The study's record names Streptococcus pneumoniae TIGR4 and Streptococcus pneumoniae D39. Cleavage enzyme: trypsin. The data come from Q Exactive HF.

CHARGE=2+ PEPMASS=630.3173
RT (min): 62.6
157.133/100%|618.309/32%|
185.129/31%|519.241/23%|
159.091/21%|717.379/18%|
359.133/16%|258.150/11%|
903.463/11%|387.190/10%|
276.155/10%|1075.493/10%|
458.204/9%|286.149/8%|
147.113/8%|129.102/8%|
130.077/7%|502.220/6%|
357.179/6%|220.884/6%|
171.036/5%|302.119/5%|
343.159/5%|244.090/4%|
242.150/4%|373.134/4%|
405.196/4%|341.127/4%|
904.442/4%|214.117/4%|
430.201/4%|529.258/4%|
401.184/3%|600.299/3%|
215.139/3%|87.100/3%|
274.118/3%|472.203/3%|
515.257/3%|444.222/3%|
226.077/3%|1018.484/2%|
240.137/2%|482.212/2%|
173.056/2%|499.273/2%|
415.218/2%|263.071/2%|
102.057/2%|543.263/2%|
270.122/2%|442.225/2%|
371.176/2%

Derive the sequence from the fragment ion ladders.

With m/z 630.3173 and charge 2+, the precursor has a neutral mass of 1258.620 Da.

Reading from the C-terminal end, the y series starts at water plus a proton (19.018):
y1 147.113: +128.095 = K
y2 276.155: +129.042 = E
y3 405.196: +129.041 = E
y4 519.241: +114.045 = N
y5 618.309: +99.068 = V
y6 717.379: +99.070 = V
y7 903.463: +186.084 = W
y8 1018.484: +115.021 = D
Last y ion to whole peptide (MH+): 241.14 = a gap that may be L/I + Q (this step gives no order)

Starting from a proton (1.007), the b series reads from the N-terminus:
b2 185.129: +184.122 = a gap that may be A + L/I (this step gives no order)
b3 242.150: +57.021 = G
b4 357.179: +115.029 = D
b5 543.263: +186.084 = W

Together the steps give <gap 184.122>GDWVVNEEK, with each open stretch written as its mass.

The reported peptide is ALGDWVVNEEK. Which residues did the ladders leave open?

Gap 184.122 -> AL (184.121)
Its calculated mass is 1258.619 Da, and the precursor gives 1258.620.

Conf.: 99%
Peak annotations: 129.102 = y1-H2O, 147.113 = y1, 157.133 = a2, 159.091 = imm(W), 173.056 = internal GD, 185.129 = b2, 214.117 = internal VN, 242.150 = b3, 276.155 = y2, 343.159 = internal VNE, 357.179 = b4, 359.133 = internal GDW, 373.134 = internal NEE, 387.190 = y3-H2O, 401.184 = internal DWV, 405.196 = y3, 458.204 = internal GDWV, 472.203 = internal VNEE, 502.220 = y4-NH3, 519.241 = y4, 543.263 = b5, 600.299 = y5-H2O, 618.309 = y5, 717.379 = y6, 903.463 = y7, 1018.484 = y8